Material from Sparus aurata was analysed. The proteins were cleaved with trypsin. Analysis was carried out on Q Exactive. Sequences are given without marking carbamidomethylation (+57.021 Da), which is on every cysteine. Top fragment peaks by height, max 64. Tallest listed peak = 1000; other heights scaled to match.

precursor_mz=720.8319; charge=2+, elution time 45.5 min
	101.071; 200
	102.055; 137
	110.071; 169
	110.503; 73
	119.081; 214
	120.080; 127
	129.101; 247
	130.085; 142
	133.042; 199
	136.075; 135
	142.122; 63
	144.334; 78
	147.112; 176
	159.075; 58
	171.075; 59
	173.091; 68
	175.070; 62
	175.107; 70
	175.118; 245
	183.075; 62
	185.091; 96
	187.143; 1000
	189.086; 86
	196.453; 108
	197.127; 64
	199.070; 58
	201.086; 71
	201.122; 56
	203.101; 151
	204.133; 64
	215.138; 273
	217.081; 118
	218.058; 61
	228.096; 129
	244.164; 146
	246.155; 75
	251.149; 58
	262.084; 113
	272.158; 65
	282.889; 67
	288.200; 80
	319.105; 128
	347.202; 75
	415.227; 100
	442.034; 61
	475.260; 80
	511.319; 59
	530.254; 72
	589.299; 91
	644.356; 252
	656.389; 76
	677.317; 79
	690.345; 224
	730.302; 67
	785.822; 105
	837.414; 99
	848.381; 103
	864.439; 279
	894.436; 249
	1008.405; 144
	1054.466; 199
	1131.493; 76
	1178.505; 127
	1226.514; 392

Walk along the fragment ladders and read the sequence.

Since the precursor at m/z 720.8319 has charge 2+, its neutral mass is 1439.649 Da.

Here is the y series, read from the C-terminus and starting from water plus a proton (19.018):
y1 175.118: +156.100 = R
y2 246.155: +71.037 = A
y3 347.202: +101.047 = T
y4 475.260: +128.058 = Q
y5 589.299: +114.039 = N
y6 690.345: +101.046 = T
y7 837.414: +147.069 = F
y8 894.436: +57.022 = G
y9 1054.466: +160.030 = C(+57.02)
y11 1226.514: +172.048 = maybe D + G; order not shown
Mass difference, last y ion to MH+: 214.14 = maybe L/I + T; order not shown

b-ion series, N-terminus onward, starting at 1.007 (a proton):
b2 215.138: +214.131 = maybe L/I + T; order not shown
b3 272.158: +57.020 = G

The complement of y 1054.466 lies 115.04 from b 272.158: D

Together the steps give {214.131}GDCGFTNQTAR, with each open stretch written as its mass.

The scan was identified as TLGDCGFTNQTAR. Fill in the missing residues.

214.131 = TL (calculated 214.132)
The whole peptide comes to 1439.646 Da, against 1439.649 measured.

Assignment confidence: almost certain
Marked peaks: 175.12 y(1) | 246.16 y(2) | 347.20 y(3) | 475.26 y(4) | 589.30 y(5) | 690.35 y(6) | 837.41 y(7) | 894.44 y(8) | 1054.47 y(9) | 1226.51 y(11) | 215.14 b(2) | 272.16 b(3) | 197.13 b(2)-H2O | 187.14 a(2) | 244.16 a(3) | 101.07 imm Q | 120.08 imm F | 133.04 imm C(cam)